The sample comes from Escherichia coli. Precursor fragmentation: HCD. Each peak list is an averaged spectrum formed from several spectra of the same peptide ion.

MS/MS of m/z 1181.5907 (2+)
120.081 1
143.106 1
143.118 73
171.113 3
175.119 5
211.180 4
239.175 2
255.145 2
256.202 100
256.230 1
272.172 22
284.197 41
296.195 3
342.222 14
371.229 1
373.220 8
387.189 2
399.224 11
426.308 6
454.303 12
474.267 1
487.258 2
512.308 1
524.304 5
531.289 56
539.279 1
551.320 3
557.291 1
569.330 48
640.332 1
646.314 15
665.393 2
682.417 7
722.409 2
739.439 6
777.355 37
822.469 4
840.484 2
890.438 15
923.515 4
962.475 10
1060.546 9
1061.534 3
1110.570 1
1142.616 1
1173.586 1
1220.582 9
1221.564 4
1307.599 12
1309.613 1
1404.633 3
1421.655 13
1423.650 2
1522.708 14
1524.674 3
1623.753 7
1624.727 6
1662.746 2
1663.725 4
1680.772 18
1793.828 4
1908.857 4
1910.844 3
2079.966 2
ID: [Carbamidomethyl]-IIGIDLGTTNSC[Carbamidomethyl]VAIMDGTTPR [99%]
Mods: carbamidomethylation on the N-terminus and carbamidomethylation on C12 | Calculated mass: 2361.1668 Da | Bond coverage: 19 of 21 | Protein match: Chaperone protein DnaK (dnaK, P0A6Y8) | Location: 4-25 | Organism: Escherichia coli | Residues whose order the peaks leave open: G3-I4, V13-A14
Fragment assignments: 143.12 is a1, 171.11 is b1, 175.12 is y1, 255.15 is y2-NH3, 256.20 is a2, 272.17 is y2, 284.20 is b2, 373.22 is y3, 387.19 is DLGT internal, 399.22 is IGID internal, 426.31 is a4, 454.30 is b4, 474.27 is y4, 531.29 is y5, 551.32 is b5-H2O, 569.33 is b5, 646.31 is y6, 682.42 is b6, 739.44 is b7, 777.36 is y7, 822.47 is b8-H2O, 840.48 is b8, 890.44 is y8, 923.52 is b9-H2O, 1060.55 is y10, 1061.53 is y10 13C, 1142.62 is b11, 1220.58 is y11, 1307.60 is y12, 1404.63 is y13-NH3, 1421.66 is y13, 1522.71 is y14, 1623.75 is y15, 1662.75 is y16-H2O, 1663.73 is y16-NH3, 1680.77 is y16, 1908.86 is y18